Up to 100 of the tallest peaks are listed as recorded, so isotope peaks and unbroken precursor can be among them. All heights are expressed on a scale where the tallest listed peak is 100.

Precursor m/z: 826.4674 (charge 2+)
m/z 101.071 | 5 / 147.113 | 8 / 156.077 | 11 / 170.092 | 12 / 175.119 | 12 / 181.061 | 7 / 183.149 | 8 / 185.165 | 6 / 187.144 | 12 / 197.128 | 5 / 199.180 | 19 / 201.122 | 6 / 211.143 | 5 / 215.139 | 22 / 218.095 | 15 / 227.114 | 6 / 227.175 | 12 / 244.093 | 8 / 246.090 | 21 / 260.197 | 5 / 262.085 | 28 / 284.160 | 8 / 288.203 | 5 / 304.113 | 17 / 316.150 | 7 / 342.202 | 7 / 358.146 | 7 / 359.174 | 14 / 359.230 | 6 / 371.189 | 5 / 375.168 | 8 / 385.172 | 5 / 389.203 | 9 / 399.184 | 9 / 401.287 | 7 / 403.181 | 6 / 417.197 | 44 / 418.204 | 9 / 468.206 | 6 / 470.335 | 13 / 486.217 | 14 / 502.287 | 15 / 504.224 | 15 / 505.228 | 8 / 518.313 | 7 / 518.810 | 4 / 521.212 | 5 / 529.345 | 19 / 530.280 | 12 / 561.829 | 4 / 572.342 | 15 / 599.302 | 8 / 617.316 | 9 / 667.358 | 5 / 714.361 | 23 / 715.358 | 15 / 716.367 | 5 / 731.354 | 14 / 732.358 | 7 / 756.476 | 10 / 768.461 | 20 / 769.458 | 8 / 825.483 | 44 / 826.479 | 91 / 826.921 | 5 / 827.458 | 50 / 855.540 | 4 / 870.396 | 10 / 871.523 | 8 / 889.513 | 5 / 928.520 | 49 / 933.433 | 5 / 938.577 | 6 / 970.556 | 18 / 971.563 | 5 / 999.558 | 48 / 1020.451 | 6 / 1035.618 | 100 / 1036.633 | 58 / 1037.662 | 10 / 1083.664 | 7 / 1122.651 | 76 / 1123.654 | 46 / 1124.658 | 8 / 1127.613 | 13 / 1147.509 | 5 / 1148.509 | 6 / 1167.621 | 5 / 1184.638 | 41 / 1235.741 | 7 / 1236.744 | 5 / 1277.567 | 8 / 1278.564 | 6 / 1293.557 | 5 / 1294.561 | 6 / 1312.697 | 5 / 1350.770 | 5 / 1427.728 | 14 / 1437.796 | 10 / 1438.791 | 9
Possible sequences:
1) ITSDISPIGPSNPLLK - confident, 99%
PTMs: none; Precursor mass error: +0.6 ppm; Share of listed intensity explained: 39%; Bond coverage: 10 of 15; Neutral mass: 1650.920 Da
Peaks accounted for: y1 = 147.11, a2 = 187.14, b2-H2O = 197.13, b2 = 215.14, y2 = 260.20, b3-H2O = 284.16, int. TSD = 304.11, int. SDI = 316.15, a4 = 389.20, b4-H2O = 399.18, int. SDIS = 403.18, b4 = 417.20, b4 iso1 = 418.20, y4 = 470.34, a5 = 502.29, y10++ = 518.31, y10++ iso1 = 518.81, b5 = 530.28, y11++ = 561.83, b6-H2O = 599.30, b6 = 617.32, b7 = 714.36, b7 iso1 = 715.36, b7 iso2 = 716.37, y7 = 768.46, y7 iso1 = 769.46, y10 = 1035.62, y11 = 1122.65, y11 iso1 = 1123.65, y11 iso2 = 1124.66, y12 = 1235.74, y12 iso1 = 1236.74, y13 = 1350.77, y14 = 1437.80, y14 iso1 = 1438.79
Probable co-eluting peptide: LLDQGQAGDNIGALIR, 2+, precursor 827.45. Ions: y1 = 175.12, b2 = 227.18, y2 = 288.20, b3 = 342.20, y3 = 401.29, y5 = 529.35, y7 = 756.48, y9 = 928.52, y10 = 999.56, y11 = 1127.61, y12 = 1184.64, y13 = 1312.70, y14 = 1427.73

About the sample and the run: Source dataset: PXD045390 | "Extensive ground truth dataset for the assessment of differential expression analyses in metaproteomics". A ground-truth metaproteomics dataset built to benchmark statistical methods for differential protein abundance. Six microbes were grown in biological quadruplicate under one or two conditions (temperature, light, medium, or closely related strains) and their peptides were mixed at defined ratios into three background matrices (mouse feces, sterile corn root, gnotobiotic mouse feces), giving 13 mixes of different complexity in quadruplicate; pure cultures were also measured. Peptides were generated by digestion with trypsin. MS2 spectra: HCD, acquired on Orbitrap Exploris 480.